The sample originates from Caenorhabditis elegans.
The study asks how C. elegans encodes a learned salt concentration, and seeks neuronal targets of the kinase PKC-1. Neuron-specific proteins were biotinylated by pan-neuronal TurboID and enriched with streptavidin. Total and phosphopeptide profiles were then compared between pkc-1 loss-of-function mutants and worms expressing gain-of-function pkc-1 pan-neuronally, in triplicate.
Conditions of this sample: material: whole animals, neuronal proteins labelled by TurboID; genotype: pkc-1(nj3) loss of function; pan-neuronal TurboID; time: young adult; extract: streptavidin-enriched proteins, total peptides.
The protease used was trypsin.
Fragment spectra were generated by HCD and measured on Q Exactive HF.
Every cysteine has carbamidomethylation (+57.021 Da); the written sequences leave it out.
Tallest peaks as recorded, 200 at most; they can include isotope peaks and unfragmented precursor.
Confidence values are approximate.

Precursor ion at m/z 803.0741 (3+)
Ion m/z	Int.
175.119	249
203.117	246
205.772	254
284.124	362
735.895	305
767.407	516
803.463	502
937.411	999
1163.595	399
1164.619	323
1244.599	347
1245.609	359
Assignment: KIENCEYPPLPADIYSTQLR (60%)
Labelled peaks:
y1	175.12
y6	767.41
y10	1163.60
y13++	735.90
b7	937.41
b10	1244.60
internal PAD	284.12
b10 isotope	1245.61